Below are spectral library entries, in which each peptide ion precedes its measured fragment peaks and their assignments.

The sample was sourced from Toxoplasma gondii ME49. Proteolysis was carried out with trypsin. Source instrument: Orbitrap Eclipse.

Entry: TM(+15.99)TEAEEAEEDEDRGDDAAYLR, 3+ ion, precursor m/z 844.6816
- 129.102 <16>
- 150.055 <21>
- 151.063 <21>
- 157.097 <9>
- 168.066 <6>
- 175.119 <25> = y1
- 181.521 <12>
- 185.093 <13> = b2-64
- 203.103 <7> = TE-28 internal
- 205.061 <6>
- 213.087 <7> = TE-18 internal
- 214.053 <46>
- 231.098 <8> = TE internal
- 249.091 <43> = b2
- 268.128 <7>
- 286.138 <10> = b3-64
- 330.129 <10> = EAE internal
- 332.128 <11> = b3-18
- 350.139 <13> = b3
- 518.765 <24> = y9^2+
- 576.273 <8> = y10^2+
- 593.341 <65> = y5
- 640.802 <28> = y11^2+
- 698.312 <15> = y12^2+
- 708.371 <22> = y6
- 720.314 <9>
- 756.322 <8>
- 762.824 <18>
- 808.672 <10>
- 827.356 <16> = y14^2+
- 862.873 <35> = y15^2+
- 881.414 <10>
- 918.396 <12> = y16-18^2+
- 927.396 <29> = y16^2+
- 927.896 <45> = y16^2+ 13C
- 982.915 <12> = y17-18^2+
- 991.915 <50> = y17^2+
- 1027.435 <74> = y18^2+
- 1046.480 <20>
- 1082.949 <14> = y19-18^2+
- 1091.957 <36> = y19^2+
- 1133.469 <16> = y20-18^2+
- 1142.481 <100> = y20^2+
- 1162.549 <10>
- 1329.641 <8>
- 1432.288 <9>
ID confidence: near certain, 99%

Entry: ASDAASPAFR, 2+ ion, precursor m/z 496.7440
- 84.044 <15>
- 84.081 <14>
- 86.096 <53>
- 101.071 <14>
- 110.071 <15>
- 120.080 <24> = immonium F
- 129.102 <35>
- 130.086 <11>
- 131.081 <15> = a2
- 141.067 <12> = b2-18
- 141.101 <12>
- 142.552 <11>
- 147.113 <15>
- 159.076 <25> = b2
- 171.113 <16>
- 175.119 <45> = y1
- 187.070 <18>
- 198.087 <13>
- 256.092 <36> = b3-18
- 274.104 <47> = b3
- 298.104 <21>
- 342.178 <15>
- 345.140 <18> = b4
- 359.203 <31>
- 369.140 <15>
- 416.227 <13>
- 459.308 <12>
- 460.248 <26>
- 487.740 <39> = prec-18^2+
- 490.278 <85> = y4
- 513.639 <32>
- 513.973 <28>
- 530.340 <23>
- 560.335 <31>
- 560.671 <29>
- 569.665 <30>
- 570.004 <33>
- 577.309 <87> = y5
- 583.679 <24>
- 584.017 <51>
- 584.350 <77>
- 588.028 <13>
- 589.308 <13>
- 593.013 <14>
- 593.346 <44>
- 593.681 <68>
- 594.016 <22>
- 601.379 <28>
- 607.320 <66>
- 617.373 <35>
- 648.346 <100> = y6
- 678.350 <34>
- 694.344 <16>
- 719.386 <52> = y7
- 749.396 <52>
- 765.375 <36>
- 834.409 <47> = y8
- 864.428 <15>
- 879.407 <33>
ID confidence: near certain, 99%

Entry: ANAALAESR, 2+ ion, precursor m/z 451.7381
- 84.044 <23> = immonium E-18
- 84.080 <81>
- 86.096 <39> = immonium L/I
- 101.071 <14>
- 110.070 <16>
- 112.086 <10> = immonium R-17
- 116.070 <11>
- 124.039 <11>
- 129.065 <12>
- 129.093 <10>
- 129.102 <98>
- 130.086 <12>
- 136.075 <24>
- 141.066 <19>
- 143.082 <12> = AA internal
- 147.113 <16>
- 158.092 <18> = a2
- 169.060 <21> = b2-17
- 171.077 <12>
- 175.119 <41> = y1
- 186.087 <73> = b2
- 193.096 <21>
- 196.145 <20>
- 197.129 <10>
- 212.103 <20>
- 214.155 <19>
- 216.098 <12>
- 240.099 <12> = b3-17
- 244.165 <12>
- 245.126 <9> = y2-17
- 257.124 <38> = b3
- 262.151 <32> = y2
- 272.172 <44>
- 283.141 <43>
- 315.203 <9>
- 378.228 <10>
- 391.192 <14> = y3
- 404.196 <13>
- 406.203 <9>
- 419.732 <9>
- 432.206 <9>
- 442.729 <16> = prec-18^2+
- 443.257 <14>
- 457.253 <27>
- 462.231 <60> = y4
- 519.238 <28>
- 575.314 <100> = y5
- 590.271 <28>
- 646.351 <69> = y6
- 661.312 <69>
- 698.392 <16>
- 703.403 <20>
- 717.389 <71> = y7
- 774.438 <37>
ID confidence: near certain, 99%

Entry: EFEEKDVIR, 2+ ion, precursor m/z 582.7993
- 86.096 <16> = immonium L/I
- 102.055 <8> = a1
- 115.087 <7>
- 120.081 <11> = immonium F
- 129.102 <14>
- 158.092 <12> = y1-17
- 175.119 <62> = y1
- 200.104 <14>
- 231.113 <13>
- 239.151 <40>
- 249.124 <30> = a2
- 256.177 <16>
- 259.108 <9> = b2-18
- 259.140 <21>
- 274.188 <15>
- 277.119 <7> = b2
- 288.204 <7> = y2
- 354.178 <9>
- 371.207 <19>
- 387.272 <18> = y3
- 425.215 <7>
- 435.738 <20> = y7-18^2+
- 495.765 <8>
- 502.299 <26> = y4
- 518.280 <22> = y8^2+
- 524.776 <25>
- 533.289 <13>
- 551.808 <7>
- 560.810 <29>
- 561.305 <8>
- 564.798 <14>
- 565.303 <21>
- 573.801 <100> = prec-18^2+
- 574.314 <46>
- 575.328 <26>
- 630.393 <28> = y5
- 719.373 <11>
- 722.402 <18>
- 723.392 <25>
- 759.432 <31> = y6
- 774.389 <7>
- 775.392 <29>
- 776.394 <31>
- 792.433 <10>
- 793.437 <27>
- 794.440 <39>
- 852.409 <10>
- 860.477 <12>
- 861.480 <21>
- 888.474 <50> = y7
- 890.444 <7>
- 891.451 <12>
- 907.465 <9>
- 908.462 <46>
- 909.465 <91>
- 946.509 <11>
- 961.518 <7>
- 962.527 <18>
- 965.492 <16>
- 972.509 <11>
- 989.517 <8>
- 990.519 <29>
- 1008.528 <18>
- 1048.538 <26>
ID confidence: near certain, 99%

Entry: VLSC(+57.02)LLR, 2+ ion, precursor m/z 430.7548
- 84.044 <5>
- 84.081 <16>
- 86.096 <77> = immonium L/I
- 87.055 <1>
- 102.055 <5>
- 105.066 <2>
- 110.071 <15>
- 112.086 <2> = immonium R-17
- 115.086 <2>
- 120.081 <10>
- 129.102 <21>
- 130.086 <6>
- 133.043 <2> = immonium C(cam)
- 136.076 <5>
- 143.118 <2>
- 147.113 <7>
- 148.880 <2>
- 148.890 <3>
- 148.911 <3>
- 148.921 <3>
- 157.133 <2>
- 158.093 <3> = y1-17
- 173.129 <5> = LS-28 internal
- 175.119 <16> = y1
- 183.113 <1> = LS-18 internal
- 185.165 <41> = a2
- 185.184 <2>
- 187.144 <2>
- 199.181 <3> = LL-28 internal
- 201.123 <4> = LS internal
- 213.086 <2>
- 213.160 <8> = b2
- 215.140 <2>
- 223.155 <3>
- 227.175 <2> = LL internal
- 237.135 <2>
- 248.070 <7> = SC(+57.02) internal
- 251.150 <4>
- 260.197 <3>
- 270.145 <6>
- 271.177 <4> = y2-17
- 274.120 <2> = C(+57.02)L internal
- 276.101 <2>
- 280.129 <1>
- 288.203 <4> = y2
- 350.219 <3>
- 361.154 <6> = LSC(+57.02) internal
- 373.284 <2>
- 384.262 <3> = y3-17
- 401.287 <7> = y3
- 474.234 <2>
- 521.303 <1>
- 544.287 <1> = y4-17
- 557.334 <1>
- 561.318 <8> = y4
- 630.340 <2> = y5-18
- 631.326 <2> = y5-17
- 632.351 <2>
- 648.350 <100> = y5
- 658.335 <3>
- 660.404 <1>
- 743.421 <5> = y6-18
- 747.402 <2>
- 761.434 <25> = y6
ID confidence: near certain, 99%